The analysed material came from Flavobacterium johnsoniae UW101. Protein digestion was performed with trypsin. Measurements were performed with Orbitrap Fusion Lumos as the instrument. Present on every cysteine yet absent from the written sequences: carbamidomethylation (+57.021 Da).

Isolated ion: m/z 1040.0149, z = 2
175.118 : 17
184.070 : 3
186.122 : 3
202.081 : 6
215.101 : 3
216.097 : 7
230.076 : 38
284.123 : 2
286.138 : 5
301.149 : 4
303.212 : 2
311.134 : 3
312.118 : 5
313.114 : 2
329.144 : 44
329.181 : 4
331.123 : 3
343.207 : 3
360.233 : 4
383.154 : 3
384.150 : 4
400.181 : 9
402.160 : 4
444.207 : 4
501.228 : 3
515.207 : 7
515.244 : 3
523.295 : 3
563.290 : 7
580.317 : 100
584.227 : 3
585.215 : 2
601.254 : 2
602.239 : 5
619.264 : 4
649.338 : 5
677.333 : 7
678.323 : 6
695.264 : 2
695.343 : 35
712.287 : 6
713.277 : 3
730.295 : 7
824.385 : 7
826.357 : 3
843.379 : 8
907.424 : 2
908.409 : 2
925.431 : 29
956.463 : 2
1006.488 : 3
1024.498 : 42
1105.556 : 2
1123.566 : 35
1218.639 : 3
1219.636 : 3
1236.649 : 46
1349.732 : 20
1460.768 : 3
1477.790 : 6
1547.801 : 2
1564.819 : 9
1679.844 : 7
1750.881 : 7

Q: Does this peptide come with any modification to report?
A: Yes, this peptide has deamidation on N14.

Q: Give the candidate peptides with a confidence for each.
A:
1. NDVADSQILVVTEN[+0.9840]GYGKR (99%)

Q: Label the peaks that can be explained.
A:
175.118 → y1
303.212 → y2
360.233 → y3
523.295 → y4
580.317 → y5
695.343 → y6
824.385 → y7
925.431 → y8
1024.498 → y9
1123.566 → y10
1236.649 → y11
1349.732 → y12
1477.790 → y13
1564.819 → y14
1679.844 → y15
1750.881 → y16
230.076 → b2
329.144 → b3
400.181 → b4
515.207 → b5
602.239 → b6
730.295 → b7
843.379 → b8
956.463 → b9
343.207 → y3-NH3
563.290 → y5-NH3
678.323 → y6-NH3
907.424 → y8-H2O
908.409 → y8-NH3
1006.488 → y9-H2O
1105.556 → y10-H2O
1218.639 → y11-H2O
1460.768 → y13-NH3
1547.801 → y14-NH3
311.134 → b3-H2O
312.118 → b3-NH3
383.154 → b4-NH3
584.227 → b6-H2O
585.215 → b6-NH3
712.287 → b7-H2O
826.357 → b8-NH3
202.081 → a2
301.149 → a3
186.122 → internal GK
215.101 → internal DV
216.097 → internal SQ
286.138 → internal DVA
313.114 → internal DSQ-H2O
329.181 → internal SQI
331.123 → internal DSQ
402.160 → internal ADSQ
444.207 → internal DSQI
1219.636 → y11-H2O 13C

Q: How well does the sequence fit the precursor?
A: Taking 1040.0213 as the calculated m/z, the error equals -6.1 ppm.